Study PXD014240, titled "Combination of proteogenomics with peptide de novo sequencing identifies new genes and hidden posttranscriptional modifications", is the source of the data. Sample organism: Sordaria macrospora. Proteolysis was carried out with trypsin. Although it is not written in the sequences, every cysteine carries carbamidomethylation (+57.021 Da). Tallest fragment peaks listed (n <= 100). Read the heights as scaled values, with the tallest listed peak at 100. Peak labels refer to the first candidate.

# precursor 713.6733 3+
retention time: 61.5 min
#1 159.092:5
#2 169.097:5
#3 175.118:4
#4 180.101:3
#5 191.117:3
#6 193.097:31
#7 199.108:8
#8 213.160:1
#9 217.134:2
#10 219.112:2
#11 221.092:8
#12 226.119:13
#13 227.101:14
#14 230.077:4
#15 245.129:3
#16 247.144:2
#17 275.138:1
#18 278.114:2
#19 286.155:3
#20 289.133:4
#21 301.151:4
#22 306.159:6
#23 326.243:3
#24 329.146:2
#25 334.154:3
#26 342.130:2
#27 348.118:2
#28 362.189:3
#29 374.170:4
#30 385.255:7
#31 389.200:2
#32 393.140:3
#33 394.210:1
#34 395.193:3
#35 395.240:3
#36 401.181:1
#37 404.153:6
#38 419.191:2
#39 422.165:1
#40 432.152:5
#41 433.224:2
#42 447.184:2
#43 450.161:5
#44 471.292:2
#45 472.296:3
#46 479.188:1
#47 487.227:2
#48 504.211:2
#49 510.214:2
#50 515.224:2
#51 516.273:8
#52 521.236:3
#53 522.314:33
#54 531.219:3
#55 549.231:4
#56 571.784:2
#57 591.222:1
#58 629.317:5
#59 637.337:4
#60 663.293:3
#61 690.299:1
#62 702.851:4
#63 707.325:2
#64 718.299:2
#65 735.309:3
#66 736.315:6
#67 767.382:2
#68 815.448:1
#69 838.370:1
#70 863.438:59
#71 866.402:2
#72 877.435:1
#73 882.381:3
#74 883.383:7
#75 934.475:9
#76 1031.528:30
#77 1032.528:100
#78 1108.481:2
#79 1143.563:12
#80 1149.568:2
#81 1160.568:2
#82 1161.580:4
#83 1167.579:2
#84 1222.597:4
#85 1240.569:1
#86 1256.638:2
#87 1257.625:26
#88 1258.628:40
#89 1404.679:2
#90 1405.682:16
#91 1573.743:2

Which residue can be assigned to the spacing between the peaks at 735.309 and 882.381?
Taking the difference yields 147.072, in agreement with phenylalanine (F), residue mass 147.068.

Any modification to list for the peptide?
Yes, as follows: deamidation on Q10.

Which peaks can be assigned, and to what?
175.118: y1 +R | 385.255: y3 +PL | 522.314: y4 +H | 637.337: y5 +D | 863.438: y7 +PE | 934.475: y8 +A | 1031.528: y9 +P | 516.273: y9^2 | 1160.568: y10 +Q[+0.9840] | 1257.625: y11 +P | 629.317: y11^2 | 1404.679: y12 +F | 702.851: y12^2 | 221.092: b2 +GY | 278.114: b3 +G | 450.161: b5 +GD | 549.231: b6 +V | 735.309: b7 +W | 882.381: b8 +F | 1108.481: b10 +PQ[+0.9840] | 571.784: y10-H2O^2 | 1573.743: y13-NH3 | 432.152: b5-H2O | 531.219: b6-H2O | 193.097: a2 | 422.165: a5 | 521.236: a6 | 169.097: int. PA | 199.108: int. PQ[+0.9840]-CO | 217.134: int. FP-CO | 227.101: int. PQ[+0.9840] | 230.077: int. GGD | 245.129: int. FP | 286.155: int. VW | 306.159: int. WF-CO | 329.146: int. GGDV | 334.154: int. WF | 342.130: int. PED | 374.170: int. FPQ[+0.9840] | 393.140: int. YGGD | 395.193: int. PQ[+0.9840]PA | 401.181: int. DVW | 433.224: int. VWF | 479.188: int. PEDH | 159.092: Imm-W | 1258.628: y11 M+1

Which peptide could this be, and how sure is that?
GYGGDVWFPQ[+0.9840]PAPEDHPLR [0.90]

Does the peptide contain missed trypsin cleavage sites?
There are none.

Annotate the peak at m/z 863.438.
The peak at m/z 863.438 is assigned to y7, which represents the last 7 residues (PEDHPLR), charge 1+.

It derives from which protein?
Formate dehydrogenase (SMACR_02657, A0A8S9A2M9), residues 352 to 370.